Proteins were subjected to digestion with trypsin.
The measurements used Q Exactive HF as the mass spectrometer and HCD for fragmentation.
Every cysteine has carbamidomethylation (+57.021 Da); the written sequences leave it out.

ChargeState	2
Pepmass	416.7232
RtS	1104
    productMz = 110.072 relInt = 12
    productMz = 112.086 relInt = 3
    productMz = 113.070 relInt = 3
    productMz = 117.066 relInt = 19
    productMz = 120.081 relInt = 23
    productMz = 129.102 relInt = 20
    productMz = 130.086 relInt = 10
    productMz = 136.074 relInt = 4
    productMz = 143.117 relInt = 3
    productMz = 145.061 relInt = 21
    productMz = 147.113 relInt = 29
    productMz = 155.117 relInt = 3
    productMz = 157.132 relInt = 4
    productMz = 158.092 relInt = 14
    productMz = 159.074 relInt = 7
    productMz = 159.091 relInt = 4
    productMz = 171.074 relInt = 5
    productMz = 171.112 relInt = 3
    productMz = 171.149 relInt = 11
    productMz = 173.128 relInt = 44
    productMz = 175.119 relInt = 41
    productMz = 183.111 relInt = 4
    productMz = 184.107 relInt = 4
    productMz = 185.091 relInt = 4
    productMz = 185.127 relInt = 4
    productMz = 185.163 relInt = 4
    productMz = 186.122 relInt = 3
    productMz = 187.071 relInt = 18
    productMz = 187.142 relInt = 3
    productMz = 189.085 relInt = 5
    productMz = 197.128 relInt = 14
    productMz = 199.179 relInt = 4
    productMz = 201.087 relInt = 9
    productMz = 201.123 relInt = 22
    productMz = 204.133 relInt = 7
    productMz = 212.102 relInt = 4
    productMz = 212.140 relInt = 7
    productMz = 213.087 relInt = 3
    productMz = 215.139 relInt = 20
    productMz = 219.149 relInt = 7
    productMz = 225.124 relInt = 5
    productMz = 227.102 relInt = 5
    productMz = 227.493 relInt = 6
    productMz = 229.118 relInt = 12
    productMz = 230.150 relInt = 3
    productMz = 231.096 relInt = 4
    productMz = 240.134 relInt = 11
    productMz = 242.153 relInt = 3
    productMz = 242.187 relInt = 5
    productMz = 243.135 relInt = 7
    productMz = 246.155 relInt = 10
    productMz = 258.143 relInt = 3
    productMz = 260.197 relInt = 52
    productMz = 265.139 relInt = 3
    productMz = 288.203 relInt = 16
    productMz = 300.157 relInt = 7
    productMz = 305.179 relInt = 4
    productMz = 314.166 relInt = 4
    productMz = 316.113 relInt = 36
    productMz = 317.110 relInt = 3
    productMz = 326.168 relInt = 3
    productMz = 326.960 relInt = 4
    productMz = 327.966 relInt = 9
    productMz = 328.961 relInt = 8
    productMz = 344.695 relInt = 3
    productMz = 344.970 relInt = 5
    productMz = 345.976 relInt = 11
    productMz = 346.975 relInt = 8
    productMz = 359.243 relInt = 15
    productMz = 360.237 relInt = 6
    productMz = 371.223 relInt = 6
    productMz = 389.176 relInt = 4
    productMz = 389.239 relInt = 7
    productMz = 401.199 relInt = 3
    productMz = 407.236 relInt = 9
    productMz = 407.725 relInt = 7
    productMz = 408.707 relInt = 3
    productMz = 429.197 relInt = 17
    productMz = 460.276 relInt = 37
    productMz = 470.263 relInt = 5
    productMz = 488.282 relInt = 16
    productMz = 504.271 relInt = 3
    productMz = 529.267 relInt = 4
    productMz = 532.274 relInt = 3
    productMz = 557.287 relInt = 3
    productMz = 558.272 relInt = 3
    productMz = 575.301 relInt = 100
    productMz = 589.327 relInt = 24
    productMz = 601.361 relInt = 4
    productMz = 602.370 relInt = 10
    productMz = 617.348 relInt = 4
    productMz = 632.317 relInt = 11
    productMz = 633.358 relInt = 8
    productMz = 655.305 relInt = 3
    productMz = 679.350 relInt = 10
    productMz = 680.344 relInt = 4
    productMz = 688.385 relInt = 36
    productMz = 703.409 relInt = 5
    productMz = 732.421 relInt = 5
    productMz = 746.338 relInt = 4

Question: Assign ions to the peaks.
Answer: [(575.301, "y5"), (260.197, "y2"), (460.276, "y4"), (316.113, "int(DAE)"), (688.385, "y6"), (147.113, "y1"), (145.061, "b2"), (129.102, "y1-H2O"), (117.066, "a2"), (429.197, "int(LDAE)"), (240.134, "b3-H2O"), (130.086, "y1-NH3"), (389.239, "y3"), (300.157, "int(LDA)"), (242.187, "y2-H2O"), (557.287, "y5-H2O"), (558.272, "y5-NH3"), (258.143, "b3"), (230.150, "a3"), (344.695, "y6++")]

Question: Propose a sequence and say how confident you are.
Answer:
1. GSLDAELK, 0.99

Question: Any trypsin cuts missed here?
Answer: It has none.

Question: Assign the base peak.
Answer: What appears at m/z 575.301 is y5, namely the last 5 residues (DAELK), charge 1+.

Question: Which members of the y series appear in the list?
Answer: y1, y2, y3, y4, y5 and y6.

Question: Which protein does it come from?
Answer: Keratin, type II cytoskeletal 78 (KRT78, A6QNX5), residues 175 to 182.